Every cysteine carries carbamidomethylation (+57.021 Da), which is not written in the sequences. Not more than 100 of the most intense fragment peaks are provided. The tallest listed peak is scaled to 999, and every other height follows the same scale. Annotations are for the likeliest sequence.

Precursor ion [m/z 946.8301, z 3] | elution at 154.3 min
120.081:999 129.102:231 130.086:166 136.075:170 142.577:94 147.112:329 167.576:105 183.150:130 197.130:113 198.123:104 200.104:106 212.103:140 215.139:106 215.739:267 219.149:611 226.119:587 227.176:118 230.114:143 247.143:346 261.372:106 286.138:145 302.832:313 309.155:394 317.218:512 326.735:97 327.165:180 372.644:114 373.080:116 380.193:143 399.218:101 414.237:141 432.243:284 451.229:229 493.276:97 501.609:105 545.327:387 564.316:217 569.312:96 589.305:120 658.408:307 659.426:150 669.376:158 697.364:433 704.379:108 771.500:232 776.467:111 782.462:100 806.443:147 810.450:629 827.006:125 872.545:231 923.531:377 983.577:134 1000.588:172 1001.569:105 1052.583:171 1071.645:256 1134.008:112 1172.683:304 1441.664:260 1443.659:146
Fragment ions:
  120.081 Imm-F
  129.102 y1-H2O
  130.086 y1-NH3
  147.112 y1
  198.123 internal PQ-CO
  200.104 internal AQ
  212.103 internal QT-H2O
  215.139 internal TI
  219.149 a2
  226.119 internal PQ
  227.176 internal LI
  230.114 internal QT
  247.143 b2
  286.138 internal LDG
  309.155 internal PQT-H2O
  317.218 y3
  327.165 internal PQT
  380.193 internal EHL
  414.237 y4-H2O
  432.243 y4
  451.229 internal LAEH
  493.276 internal EHLI
  545.327 y5
  658.408 y6
  697.364 b6
  771.500 y7
  810.450 b7
  872.545 y8
  923.531 b8
  983.577 y9-NH3
  1000.588 y9
  1052.583 b9
  1071.645 y10
  1172.683 y11
  1441.664 b12
Proposed sequence: FVLAEHLIECNDPQTAQTIILDGIK, confident, 99%
Formula: C126H204N32O40S; Theoretical neutral mass: 2837.4633 Da; Precursor mass error: +1.8 ppm; Explained intensity: 74%; Backbone bonds with an ion: 16 of 24; Protein: Porphyrin biosynthesis protein (hemY, B4F1X0); Protein positions: 267-291; Measured neutral mass: 2837.468 Da; Order not fixed by the main ion series: F1-V2, L3-H6, C10-D12, P13-Q14, G23-I24

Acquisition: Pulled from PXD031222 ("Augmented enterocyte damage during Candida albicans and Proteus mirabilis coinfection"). Species in the dataset: Candida albicans and Proteus mirabilis HI4320. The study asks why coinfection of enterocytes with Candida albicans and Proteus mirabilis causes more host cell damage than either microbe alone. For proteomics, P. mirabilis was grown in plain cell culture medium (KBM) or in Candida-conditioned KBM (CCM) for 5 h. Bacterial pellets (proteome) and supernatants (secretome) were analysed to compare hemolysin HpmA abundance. Proteolytic enzyme: trypsin. The peptides were measured on Q Exactive HF.